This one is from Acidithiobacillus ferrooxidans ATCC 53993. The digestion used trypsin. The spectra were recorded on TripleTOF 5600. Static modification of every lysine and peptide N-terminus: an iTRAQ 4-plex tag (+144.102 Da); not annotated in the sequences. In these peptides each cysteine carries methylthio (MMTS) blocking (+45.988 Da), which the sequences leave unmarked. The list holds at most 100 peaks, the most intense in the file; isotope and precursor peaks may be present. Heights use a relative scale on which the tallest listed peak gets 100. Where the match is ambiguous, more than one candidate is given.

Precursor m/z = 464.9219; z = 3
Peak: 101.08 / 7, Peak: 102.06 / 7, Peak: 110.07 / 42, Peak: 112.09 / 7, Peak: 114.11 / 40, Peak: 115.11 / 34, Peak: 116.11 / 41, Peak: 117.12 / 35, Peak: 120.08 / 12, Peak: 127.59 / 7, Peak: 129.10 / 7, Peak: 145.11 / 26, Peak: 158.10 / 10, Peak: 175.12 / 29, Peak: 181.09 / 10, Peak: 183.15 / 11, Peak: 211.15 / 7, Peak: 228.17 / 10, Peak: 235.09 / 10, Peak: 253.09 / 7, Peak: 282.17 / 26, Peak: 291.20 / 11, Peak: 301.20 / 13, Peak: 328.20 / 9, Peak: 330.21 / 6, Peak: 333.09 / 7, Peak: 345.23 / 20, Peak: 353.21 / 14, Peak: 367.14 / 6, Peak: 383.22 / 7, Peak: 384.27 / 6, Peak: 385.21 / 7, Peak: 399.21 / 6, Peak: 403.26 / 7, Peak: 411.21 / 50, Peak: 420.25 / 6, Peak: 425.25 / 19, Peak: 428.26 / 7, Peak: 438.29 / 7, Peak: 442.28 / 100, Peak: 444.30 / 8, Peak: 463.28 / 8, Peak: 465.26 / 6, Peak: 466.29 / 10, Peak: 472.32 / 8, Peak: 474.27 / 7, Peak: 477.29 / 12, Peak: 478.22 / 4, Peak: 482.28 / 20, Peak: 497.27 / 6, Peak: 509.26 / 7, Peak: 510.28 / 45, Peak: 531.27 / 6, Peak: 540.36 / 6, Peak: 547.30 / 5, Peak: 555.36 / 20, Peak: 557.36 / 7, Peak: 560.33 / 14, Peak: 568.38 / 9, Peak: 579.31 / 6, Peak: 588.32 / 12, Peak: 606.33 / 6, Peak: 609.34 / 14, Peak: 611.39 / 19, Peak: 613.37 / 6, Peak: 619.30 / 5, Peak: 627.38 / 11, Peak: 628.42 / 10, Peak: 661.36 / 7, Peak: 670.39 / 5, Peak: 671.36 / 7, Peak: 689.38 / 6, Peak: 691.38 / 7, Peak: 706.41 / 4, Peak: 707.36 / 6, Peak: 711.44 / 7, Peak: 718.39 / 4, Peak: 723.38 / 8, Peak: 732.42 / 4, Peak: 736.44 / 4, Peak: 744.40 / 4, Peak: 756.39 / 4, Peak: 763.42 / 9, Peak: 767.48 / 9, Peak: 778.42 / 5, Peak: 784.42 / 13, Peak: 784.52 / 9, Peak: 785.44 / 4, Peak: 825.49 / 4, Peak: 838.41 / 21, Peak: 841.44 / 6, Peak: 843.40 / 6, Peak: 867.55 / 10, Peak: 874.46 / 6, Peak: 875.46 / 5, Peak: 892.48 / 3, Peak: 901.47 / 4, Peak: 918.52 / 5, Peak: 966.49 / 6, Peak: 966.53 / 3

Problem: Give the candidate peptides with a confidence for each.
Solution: HEVVNDLPLGR
Match probability: 0.99

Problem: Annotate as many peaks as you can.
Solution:
114.11,tag reporter
115.11,tag reporter
116.11,tag reporter
117.12,tag reporter
158.10,y1-NH3
175.12,y1
282.17,b1
328.20,y3-NH3
345.23,y3
383.22,a2
411.21,b2
425.25,y4-NH3
442.28,y4
482.28,a3
510.28,b3
547.30,y10-H2O 2+
555.36,y5
609.34,b4
670.39,y6
723.38,b5
784.42,y7
838.41,b6

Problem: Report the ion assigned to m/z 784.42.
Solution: m/z: 784.42 | Ion: y7 | Description: the last 7 residues (NDLPLGR), charge 1+

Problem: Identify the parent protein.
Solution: Thioredoxin peroxidase (DN052_02080, A0A2W1KHJ0), residues 139 to 149.